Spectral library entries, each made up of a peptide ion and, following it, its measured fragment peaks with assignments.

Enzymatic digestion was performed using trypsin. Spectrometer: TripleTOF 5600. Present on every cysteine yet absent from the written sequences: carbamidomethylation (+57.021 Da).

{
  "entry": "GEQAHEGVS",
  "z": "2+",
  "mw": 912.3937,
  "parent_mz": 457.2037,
  "moz": [102.054, 106.043, 110.070, 141.062, 187.090, 212.023, 213.022, 213.113, 231.115, 243.106, 254.128, 267.112, 338.155, 341.151, 390.685, 523.220, 605.265, 692.286, 709.304, 727.355, 808.356, 1269.524],
  "rel_int": [166, 417, 250, 166, 263, 166, 166, 175, 166, 185, 166, 178, 166, 166, 166, 178, 170, 166, 999, 333, 841, 166],
  "annotation": ["imm. E", "", "imm. H", "", "", "", "", "", "", "", "", "int. HE", "", "", "", "b5+", "", "b7-NH3+", "b7+", "y7+", "b8+", ""]
}
Certainty: 99%